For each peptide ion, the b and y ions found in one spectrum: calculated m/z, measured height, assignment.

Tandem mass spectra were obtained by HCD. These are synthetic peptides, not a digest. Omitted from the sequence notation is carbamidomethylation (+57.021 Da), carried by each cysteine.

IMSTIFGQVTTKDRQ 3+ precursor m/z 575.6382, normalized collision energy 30
147.076 (7) [y1],
245.132 (20) [b2],
303.178 (8) [y2],
332.164 (4) [b3],
374.701 (1) [y6²⁺],
418.204 (4) [y3],
424.235 (2) [y7²⁺],
433.212 (3) [b4],
488.265 (5) [y8²⁺],
516.775 (16) [y9²⁺],
546.296 (4) [b5],
546.299 (4) [y4],
590.309 (51) [y10²⁺],
646.852 (21) [y11²⁺],
647.347 (20) [y5],
697.375 (15) [y12²⁺],
740.891 (100) [y13²⁺],
748.395 (18) [y6],
750.385 (2) [b7],
789.919 (1) [b14²⁺],
806.412 (25) [y14²⁺],
847.463 (9) [y7],
975.522 (3) [y8],
977.512 (1) [b9],
1032.543 (14) [y9],
1179.608 (11) [b11],
1179.612 (11) [y10],
1292.696 (1) [y11]

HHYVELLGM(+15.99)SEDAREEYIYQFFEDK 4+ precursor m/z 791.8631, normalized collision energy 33
147.113 (52) [y1],
262.140 (36) [y2],
275.125 (58) [b2],
333.653 (33) [b5²⁺],
390.195 (24) [b6²⁺],
391.182 (21) [y3],
438.188 (19) [b3],
446.737 (15) [b7²⁺],
475.248 (18) [b8²⁺],
537.257 (31) [b4],
538.251 (48) [y4],
666.299 (79) [b5],
685.319 (59) [y5],
779.383 (100) [b6],
813.378 (17) [y6],
869.410 (29) [y13²⁺],
892.468 (18) [b7],
949.489 (23) [b8],
956.928 (17) [b16²⁺],
976.441 (37) [y7],
1034.960 (41) [y16²⁺],
1136.989 (22) [y18²⁺]

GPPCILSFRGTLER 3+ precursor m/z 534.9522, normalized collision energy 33
155.081 (13) [b2],
175.119 (5) [y1],
252.134 (1) [b3],
304.162 (1) [y2],
366.212 (1) [y6²⁺],
412.165 (1) [b4],
417.246 (1) [y3],
439.746 (1) [y7²⁺],
483.262 (3) [y8²⁺],
518.293 (1) [y4],
525.249 (1) [b5],
539.804 (4) [y9²⁺],
575.315 (1) [y5],
596.346 (6) [y10²⁺],
638.333 (1) [b6],
676.361 (12) [y11²⁺],
724.888 (100) [y12²⁺],
731.416 (1) [y6],
773.414 (1) [y13²⁺],
965.516 (1) [y8],
1028.535 (1) [b9],
1078.600 (1) [y9]

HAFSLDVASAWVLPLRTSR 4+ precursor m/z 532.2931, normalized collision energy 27
175.119 (5) [y1],
376.561 (8) [y9³⁺],
385.695 (6) [b7²⁺],
421.214 (6) [b8²⁺],
421.764 (12) [y7²⁺],
464.730 (5) [b9²⁺],
471.298 (28) [y8²⁺],
564.338 (75) [y9²⁺],
599.856 (32) [y10²⁺],
643.372 (100) [y11²⁺],
671.315 (61) [b6],
678.891 (59) [y12²⁺],
770.383 (33) [b7],
841.420 (11) [b8],
928.452 (6) [b9]

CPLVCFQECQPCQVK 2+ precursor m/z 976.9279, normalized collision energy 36
147.113 (3) [y1],
246.181 (3) [y2],
258.091 (18) [b2],
371.175 (100) [b3],
374.240 (3) [y3],
470.243 (15) [b4],
630.274 (3) [b5],
631.323 (47) [y5],
919.412 (7) [y7],
1048.455 (3) [y8],
1176.514 (3) [y9],
1323.582 (3) [y10],
1483.613 (4) [y11]